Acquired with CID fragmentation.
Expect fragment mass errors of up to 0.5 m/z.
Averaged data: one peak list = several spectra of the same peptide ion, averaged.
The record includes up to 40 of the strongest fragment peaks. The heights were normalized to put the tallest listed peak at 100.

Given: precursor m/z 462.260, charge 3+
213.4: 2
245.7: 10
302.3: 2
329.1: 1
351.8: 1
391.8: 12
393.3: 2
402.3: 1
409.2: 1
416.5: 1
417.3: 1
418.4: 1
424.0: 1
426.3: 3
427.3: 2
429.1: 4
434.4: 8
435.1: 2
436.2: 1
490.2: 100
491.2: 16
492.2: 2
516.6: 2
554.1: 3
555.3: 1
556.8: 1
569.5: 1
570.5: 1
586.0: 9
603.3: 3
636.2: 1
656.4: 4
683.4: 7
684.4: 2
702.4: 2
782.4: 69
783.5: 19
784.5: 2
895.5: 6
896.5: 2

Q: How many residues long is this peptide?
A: It has 12 residues.

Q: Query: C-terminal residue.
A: Arginine [R].

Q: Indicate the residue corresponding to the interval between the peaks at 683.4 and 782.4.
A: The gap comes to 99.0. The residue that fits is valine (V), residue mass 99.1.

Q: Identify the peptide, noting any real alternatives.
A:
1. FPLPVEVIPM(+15.99)AR, 99%

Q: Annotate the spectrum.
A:
ion	m/z
y4	490.2
y4++	245.7
y5	603.3
y6	702.4
b6	683.4
b7	782.4
b7++	391.8
b8	895.5
y4 isotope	491.2
b6 isotope	684.4
b7 isotope	783.5
b8 isotope	896.5

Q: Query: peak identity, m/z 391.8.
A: The ion observed at m/z 391.8 is b7++. It represents the first 7 residues (FPLPVEV), charge 2+.

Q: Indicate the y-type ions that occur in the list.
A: y4, y5 and y6.